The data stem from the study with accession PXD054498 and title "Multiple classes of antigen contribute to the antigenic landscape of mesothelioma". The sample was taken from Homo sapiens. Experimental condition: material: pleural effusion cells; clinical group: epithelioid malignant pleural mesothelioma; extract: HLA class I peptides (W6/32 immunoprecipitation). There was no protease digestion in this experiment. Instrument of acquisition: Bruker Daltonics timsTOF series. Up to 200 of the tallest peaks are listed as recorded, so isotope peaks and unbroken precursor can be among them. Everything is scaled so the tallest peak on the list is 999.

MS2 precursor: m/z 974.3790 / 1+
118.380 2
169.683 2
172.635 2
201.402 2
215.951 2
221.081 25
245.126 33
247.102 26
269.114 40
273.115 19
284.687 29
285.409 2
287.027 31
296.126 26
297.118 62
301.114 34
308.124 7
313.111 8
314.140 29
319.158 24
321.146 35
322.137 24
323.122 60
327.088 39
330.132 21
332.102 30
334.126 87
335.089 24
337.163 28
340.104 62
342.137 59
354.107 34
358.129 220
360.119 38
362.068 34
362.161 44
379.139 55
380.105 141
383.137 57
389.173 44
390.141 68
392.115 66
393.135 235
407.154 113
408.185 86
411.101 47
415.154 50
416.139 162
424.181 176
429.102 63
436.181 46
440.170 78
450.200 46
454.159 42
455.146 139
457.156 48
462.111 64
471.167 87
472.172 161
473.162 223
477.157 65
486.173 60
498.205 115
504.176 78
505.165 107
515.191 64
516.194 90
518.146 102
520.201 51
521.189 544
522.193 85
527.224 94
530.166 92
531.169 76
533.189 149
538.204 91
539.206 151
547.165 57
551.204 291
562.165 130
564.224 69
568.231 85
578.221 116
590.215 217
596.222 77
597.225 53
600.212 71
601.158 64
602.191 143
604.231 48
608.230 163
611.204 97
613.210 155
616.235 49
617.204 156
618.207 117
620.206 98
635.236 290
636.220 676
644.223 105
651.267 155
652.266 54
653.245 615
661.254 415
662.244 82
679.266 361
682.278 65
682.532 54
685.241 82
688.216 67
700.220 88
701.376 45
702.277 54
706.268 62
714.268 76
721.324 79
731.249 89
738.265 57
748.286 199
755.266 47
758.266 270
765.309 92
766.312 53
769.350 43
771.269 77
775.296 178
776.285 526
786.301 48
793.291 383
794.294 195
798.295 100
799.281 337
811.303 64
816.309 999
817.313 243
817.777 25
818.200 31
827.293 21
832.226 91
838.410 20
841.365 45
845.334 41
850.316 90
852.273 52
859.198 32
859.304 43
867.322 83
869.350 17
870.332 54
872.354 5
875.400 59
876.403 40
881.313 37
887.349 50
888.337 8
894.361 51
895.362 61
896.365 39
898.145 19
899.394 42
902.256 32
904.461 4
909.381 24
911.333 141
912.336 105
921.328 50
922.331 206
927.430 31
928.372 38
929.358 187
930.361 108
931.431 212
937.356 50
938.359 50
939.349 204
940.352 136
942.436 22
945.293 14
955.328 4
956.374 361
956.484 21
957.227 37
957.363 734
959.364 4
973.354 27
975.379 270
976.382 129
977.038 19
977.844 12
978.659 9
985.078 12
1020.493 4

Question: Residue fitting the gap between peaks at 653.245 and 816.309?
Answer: Gap of 163.064 observed, consistent with residue mass 163.063 for tyrosine (Y).

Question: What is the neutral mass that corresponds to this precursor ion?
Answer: (m/z − 1.00728) × 1 = 973.372 Da.

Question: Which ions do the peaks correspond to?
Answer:
816.309	y7+
957.363	p-NH3+
636.220	y6-NH3+
653.245	y6+
521.189	y4-H2O+
776.285	b8-NH3+
661.254	b7-H2O+
793.291	b8+
679.266	b7+
956.374	p-H2O+
799.281	y7-NH3+
551.204	b6+
635.236	y6-H2O+
817.313	y7+ isotope
393.135	int(YGGD)
358.129	int(DQN)
794.294	b8+ isotope
775.296	b8-H2O+
424.181	y3+
651.267	a7+
539.206	y4+
533.189	b6-H2O+
578.221	y5-H2O+
798.295	y7-H2O+
765.309	a8+
408.185	a5+
522.193	y4-H2O+ isotope
662.244	b7-NH3+
596.222	y5+
652.266	a7+ isotope
870.332	y8-NH3+
766.312	a8+ isotope
597.225	y5+ isotope
415.154	int(GDQN)
887.349	y8+
436.181	b5+
301.114	int(GDQ)
296.126	y2+
322.137	b3+
869.350	y8-H2O+

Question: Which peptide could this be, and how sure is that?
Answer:
  SAYGGDQNY 0.99

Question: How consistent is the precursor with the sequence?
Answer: Theoretical m/z 974.3850; mass error -6.2 ppm.